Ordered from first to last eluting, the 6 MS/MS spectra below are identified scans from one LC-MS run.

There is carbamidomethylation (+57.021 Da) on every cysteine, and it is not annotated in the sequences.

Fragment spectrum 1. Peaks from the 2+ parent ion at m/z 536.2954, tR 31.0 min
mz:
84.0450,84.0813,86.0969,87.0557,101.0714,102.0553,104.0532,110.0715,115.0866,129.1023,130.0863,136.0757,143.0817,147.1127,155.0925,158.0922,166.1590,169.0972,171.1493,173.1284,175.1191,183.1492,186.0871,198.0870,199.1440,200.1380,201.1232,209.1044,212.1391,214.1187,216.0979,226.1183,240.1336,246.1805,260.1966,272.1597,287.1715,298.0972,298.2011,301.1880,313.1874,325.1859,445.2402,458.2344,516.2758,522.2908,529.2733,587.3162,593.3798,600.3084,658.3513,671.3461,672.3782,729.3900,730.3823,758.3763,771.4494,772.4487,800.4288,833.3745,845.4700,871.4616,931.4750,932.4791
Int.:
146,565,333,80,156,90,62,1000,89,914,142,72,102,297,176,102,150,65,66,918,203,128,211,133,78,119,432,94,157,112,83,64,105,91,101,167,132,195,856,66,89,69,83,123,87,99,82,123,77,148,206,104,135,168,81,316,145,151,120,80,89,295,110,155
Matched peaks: 147.1127 -> y1 | 301.1880 -> y3 | 445.2402 -> y5 | 516.2758 -> y6 | 587.3162 -> y7 | 658.3513 -> y8 | 729.3900 -> y9 | 800.4288 -> y10 | 871.4616 -> y11 | 201.1232 -> b2 | 272.1597 -> b3 | 129.1023 -> y1-H2O | 130.0863 -> y1-NH3 | 325.1859 -> b4-H2O | 173.1284 -> a2 | 198.0870 -> internal AGS-H2O | 214.1187 -> internal AAA | 216.0979 -> internal AGS | 313.1874 -> internal VAAA | 84.0813 -> Imm-K-NH3
Top hit: TVAAAAAAGSGPK
Chance of being right: 99%

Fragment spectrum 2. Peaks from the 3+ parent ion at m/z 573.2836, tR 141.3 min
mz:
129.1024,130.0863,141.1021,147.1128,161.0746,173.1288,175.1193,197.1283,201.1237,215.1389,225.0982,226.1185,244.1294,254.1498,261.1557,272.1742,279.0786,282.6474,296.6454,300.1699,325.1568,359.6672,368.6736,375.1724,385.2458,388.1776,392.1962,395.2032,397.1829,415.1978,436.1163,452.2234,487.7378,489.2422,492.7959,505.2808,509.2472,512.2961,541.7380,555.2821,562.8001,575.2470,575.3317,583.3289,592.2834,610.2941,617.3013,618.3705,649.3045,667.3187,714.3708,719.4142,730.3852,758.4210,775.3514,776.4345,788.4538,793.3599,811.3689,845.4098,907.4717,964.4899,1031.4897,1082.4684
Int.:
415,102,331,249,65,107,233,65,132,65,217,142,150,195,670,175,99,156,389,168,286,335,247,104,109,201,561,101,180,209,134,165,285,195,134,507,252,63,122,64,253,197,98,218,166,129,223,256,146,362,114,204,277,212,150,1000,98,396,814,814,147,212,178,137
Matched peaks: 147.1128 -> y1 | 261.1557 -> y2 | 392.1962 -> y3 | 505.2808 -> y4 | 618.3705 -> y5 | 719.4142 -> y6 | 776.4345 -> y7 | 907.4717 -> y8 | 964.4899 -> y9 | 225.0982 -> b2 | 395.2032 -> b4 | 452.2234 -> b5 | 509.2472 -> b6 | 610.2941 -> b7 | 667.3187 -> b8 | 811.3689 -> b10 | 129.1024 -> y1-H2O | 130.0863 -> y1-NH3 | 244.1294 -> y2-NH3 | 375.1724 -> y3-NH3 | 758.4210 -> y7-H2O | 592.2834 -> b7-H2O | 296.6454 -> b7-H2O 2+ | 649.3045 -> b8-H2O | 325.1568 -> b8-H2O 2+ | 368.6736 -> b9-H2O 2+ | 793.3599 -> b10-H2O | 397.1829 -> b10-H2O 2+ | 1082.4684 -> b13-H2O | 541.7380 -> b13-H2O 2+ | 173.1288 -> internal SL-CO | 197.1283 -> internal TL-H2O | 201.1237 -> internal SL | 215.1389 -> internal TL | 385.2458 -> internal GTLL
Top hit: HSLGGGTGSGMGTLLMNK
Chance of being right: 99%

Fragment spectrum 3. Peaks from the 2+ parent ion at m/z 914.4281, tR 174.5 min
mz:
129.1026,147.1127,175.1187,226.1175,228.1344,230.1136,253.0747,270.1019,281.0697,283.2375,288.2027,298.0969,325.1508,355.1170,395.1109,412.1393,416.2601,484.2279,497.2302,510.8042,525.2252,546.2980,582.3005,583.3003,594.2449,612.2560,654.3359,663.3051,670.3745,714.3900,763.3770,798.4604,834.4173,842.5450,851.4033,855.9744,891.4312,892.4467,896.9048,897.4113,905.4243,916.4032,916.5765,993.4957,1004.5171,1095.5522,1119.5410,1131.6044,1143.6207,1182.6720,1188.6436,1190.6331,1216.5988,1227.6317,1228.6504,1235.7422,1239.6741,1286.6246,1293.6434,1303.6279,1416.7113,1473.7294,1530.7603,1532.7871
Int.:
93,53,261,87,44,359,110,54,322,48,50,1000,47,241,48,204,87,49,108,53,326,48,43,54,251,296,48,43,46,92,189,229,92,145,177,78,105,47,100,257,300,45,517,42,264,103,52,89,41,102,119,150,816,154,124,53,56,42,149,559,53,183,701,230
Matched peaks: 175.1187 -> y1 | 288.2027 -> y2 | 416.2601 -> y3 | 763.3770 -> y6 | 891.4312 -> y7 | 1004.5171 -> y8 | 1119.5410 -> y9 | 1216.5988 -> y10 | 1303.6279 -> y11 | 1416.7113 -> y12 | 1473.7294 -> y13 | 1530.7603 -> y14 | 834.4173 -> y15 2+ | 298.0969 -> b2 | 355.1170 -> b3 | 412.1393 -> b4 | 525.2252 -> b5 | 612.2560 -> b6 | 594.2449 -> b6-H2O | 270.1019 -> a2 | 497.2302 -> a5 | 905.4243 -> precursor-H2O 2+ | 228.1344 -> internal GGL
Top hit: CHGGLSPDLQSMEQIR
Chance of being right: 99%

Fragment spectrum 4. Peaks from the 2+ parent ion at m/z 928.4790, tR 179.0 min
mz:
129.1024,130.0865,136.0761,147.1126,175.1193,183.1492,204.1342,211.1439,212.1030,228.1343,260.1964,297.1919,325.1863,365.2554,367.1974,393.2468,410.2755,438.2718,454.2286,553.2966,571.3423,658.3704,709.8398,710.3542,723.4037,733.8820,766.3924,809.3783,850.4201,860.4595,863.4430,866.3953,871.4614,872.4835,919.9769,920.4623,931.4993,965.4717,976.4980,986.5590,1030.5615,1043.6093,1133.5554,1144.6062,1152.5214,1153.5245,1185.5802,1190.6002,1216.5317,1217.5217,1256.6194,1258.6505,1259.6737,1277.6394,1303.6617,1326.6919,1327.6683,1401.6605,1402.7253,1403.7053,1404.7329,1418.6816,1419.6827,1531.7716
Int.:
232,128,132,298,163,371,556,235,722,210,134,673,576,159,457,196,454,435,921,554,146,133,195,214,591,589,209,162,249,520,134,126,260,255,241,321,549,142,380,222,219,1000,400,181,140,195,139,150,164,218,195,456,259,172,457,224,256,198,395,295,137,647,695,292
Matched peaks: 147.1126 -> y1 | 204.1342 -> y2 | 367.1974 -> y3 | 454.2286 -> y4 | 553.2966 -> y5 | 723.4037 -> y7 | 860.4595 -> y8 | 931.4993 -> y9 | 1030.5615 -> y10 | 1144.6062 -> y11 | 1258.6505 -> y12 | 1418.6816 -> y13 | 709.8398 -> y13 2+ | 1531.7716 -> y14 | 766.3924 -> y14 2+ | 871.4614 -> y16 2+ | 212.1030 -> b3 | 325.1863 -> b4 | 438.2718 -> b5 | 1133.5554 -> b11 | 1303.6617 -> b13 | 1402.7253 -> b14 | 129.1024 -> y1-H2O | 130.0865 -> y1-NH3 | 1401.6605 -> y13-NH3 | 297.1919 -> a4 | 410.2755 -> a5 | 183.1492 -> internal PL-CO | 211.1439 -> internal PL | 136.0761 -> Imm-Y | 1419.6827 -> y13 13C
Top hit: GGPLLCNNVAHGIVSYGK
Chance of being right: 99%

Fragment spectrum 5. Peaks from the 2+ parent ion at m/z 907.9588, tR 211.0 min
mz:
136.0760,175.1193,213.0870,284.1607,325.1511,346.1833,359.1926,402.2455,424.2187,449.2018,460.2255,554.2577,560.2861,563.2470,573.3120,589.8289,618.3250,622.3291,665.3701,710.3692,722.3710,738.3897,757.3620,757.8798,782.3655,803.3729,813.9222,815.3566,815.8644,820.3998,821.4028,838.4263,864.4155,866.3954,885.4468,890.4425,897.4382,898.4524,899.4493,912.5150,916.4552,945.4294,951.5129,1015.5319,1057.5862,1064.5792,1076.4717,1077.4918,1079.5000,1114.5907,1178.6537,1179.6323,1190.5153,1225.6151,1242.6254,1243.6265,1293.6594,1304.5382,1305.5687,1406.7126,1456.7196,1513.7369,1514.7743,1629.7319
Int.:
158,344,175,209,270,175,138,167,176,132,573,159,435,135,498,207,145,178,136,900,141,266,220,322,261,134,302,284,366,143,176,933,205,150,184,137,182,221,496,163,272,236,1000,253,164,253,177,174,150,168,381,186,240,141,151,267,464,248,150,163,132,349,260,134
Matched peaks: 175.1193 -> y1 | 346.1833 -> y3 | 460.2255 -> y4 | 573.3120 -> y5 | 710.3692 -> y6 | 838.4263 -> y7 | 951.5129 -> y8 | 1064.5792 -> y9 | 1178.6537 -> y10 | 589.8289 -> y10 2+ | 1293.6594 -> y11 | 1456.7196 -> y12 | 1513.7369 -> y13 | 813.9222 -> y14 2+ | 359.1926 -> b4 | 864.4155 -> b8 | 1242.6254 -> b11 | 821.4028 -> y7-NH3 | 284.1607 -> b3-H2O | 899.4493 -> precursor-NH3 2+ | 449.2018 -> internal IGYD | 136.0760 -> Imm-Y
Top hit: STIGYDNIIQHLNNGR
Chance of being right: 99%
Probably co-isolated: NAPDLNNMYCGYINR, charge 2, m/z 907.90; its peaks: 402.2455 -> y3 | 622.3291 -> y5 | 782.3655 -> y6 | 945.4294 -> y7 | 1076.4717 -> y8 | 1190.5153 -> y9

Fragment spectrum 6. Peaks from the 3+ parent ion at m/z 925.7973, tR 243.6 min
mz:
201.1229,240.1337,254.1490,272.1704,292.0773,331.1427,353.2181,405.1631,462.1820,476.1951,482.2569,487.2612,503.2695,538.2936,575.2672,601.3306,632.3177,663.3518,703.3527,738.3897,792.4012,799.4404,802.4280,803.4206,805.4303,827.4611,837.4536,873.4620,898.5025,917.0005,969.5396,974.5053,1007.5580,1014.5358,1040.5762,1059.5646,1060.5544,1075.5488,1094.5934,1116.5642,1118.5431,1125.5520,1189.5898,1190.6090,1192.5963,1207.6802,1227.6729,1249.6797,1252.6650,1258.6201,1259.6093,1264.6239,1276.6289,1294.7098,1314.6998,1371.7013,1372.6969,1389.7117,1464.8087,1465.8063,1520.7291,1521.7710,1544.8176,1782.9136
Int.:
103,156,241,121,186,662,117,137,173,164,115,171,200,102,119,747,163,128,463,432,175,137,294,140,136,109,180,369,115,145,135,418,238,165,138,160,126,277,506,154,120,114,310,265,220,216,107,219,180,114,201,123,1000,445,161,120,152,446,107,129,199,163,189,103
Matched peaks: 503.2695 -> y4 | 632.3177 -> y5 | 703.3527 -> y6 | 802.4280 -> y7 | 873.4620 -> y8 | 974.5053 -> y9 | 1075.5488 -> y10 | 1189.5898 -> y11 | 1276.6289 -> y12 | 1389.7117 -> y13 | 1520.7291 -> y14 | 1258.6201 -> y12-H2O | 1259.6093 -> y12-NH3 | 1371.7013 -> y13-H2O | 1372.6969 -> y13-NH3 | 331.1427 -> internal AVC | 405.1631 -> internal CML | 462.1820 -> internal AVCM
Top hit: GGDLAKVQRAVCMLSNTTAVAEAWAR
Chance of being right: 90%

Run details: The material is from Homo sapiens. Sample conditions: material: peripheral blood mononuclear cell nuclear extract; treatment: none (nuclear proteome); extract: nuclear extract, FASP digest; method: label-free, SAX fractionation; fraction: SAX pH 11. Dissociation method: HCD.